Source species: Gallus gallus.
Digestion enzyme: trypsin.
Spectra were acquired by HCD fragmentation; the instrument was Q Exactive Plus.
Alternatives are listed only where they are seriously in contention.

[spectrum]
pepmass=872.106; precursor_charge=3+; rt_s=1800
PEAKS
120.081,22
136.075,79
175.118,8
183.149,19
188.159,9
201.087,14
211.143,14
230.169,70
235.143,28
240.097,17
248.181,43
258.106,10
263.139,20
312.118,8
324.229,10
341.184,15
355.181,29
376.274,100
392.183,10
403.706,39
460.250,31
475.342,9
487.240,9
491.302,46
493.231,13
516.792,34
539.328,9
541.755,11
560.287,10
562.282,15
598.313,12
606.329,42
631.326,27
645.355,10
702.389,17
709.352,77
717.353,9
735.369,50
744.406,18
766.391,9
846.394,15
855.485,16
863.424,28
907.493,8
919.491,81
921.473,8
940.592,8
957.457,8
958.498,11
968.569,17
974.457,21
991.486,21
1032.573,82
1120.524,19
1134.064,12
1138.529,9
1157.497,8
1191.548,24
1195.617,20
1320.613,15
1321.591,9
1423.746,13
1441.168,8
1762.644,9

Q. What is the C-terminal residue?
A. Lysine (K)

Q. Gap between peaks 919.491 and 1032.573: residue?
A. Subtraction gives 113.082, which matches the residue mass of leucine or isoleucine (L/I) (113.084).

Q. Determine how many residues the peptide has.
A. Residue count: 18.

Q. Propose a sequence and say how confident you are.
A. (+229.16)-QM(+15.99)GFPLIYVEAEQQEDDK(+229.16) - confident, 99%

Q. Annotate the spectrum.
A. 376.274 (y1+); 491.302 (y2+); 606.329 (y3+); 735.369 (y4+); 863.424 (y5+); 991.486 (y6+); 1120.524 (y7+); 1191.548 (y8+); 1320.613 (y9+); 562.282 (b3+); 709.352 (b4+); 919.491 (b6+); 1032.573 (b7+); 1195.617 (b8+); 1423.746 (b10+); 717.353 (y4-H2O+); 846.394 (y5-NH3+); 974.457 (y6-NH3+); 487.240 (y6-H2O++); 645.355 (b4-CH4SO+); 855.485 (b6-CH4SO+); 968.569 (b7-CH4SO+); 183.149 (PL-CO internal); 201.087 (EA internal); 211.143 (PL internal); 235.143 (YV-CO internal); 240.097 (EQ-H2O internal); 258.106 (EQ internal); 263.139 (YV internal); 324.229 (PLI internal); 392.183 (YVE internal); 120.081 (imm F); 136.075 (imm Y); 230.169 (tag ion)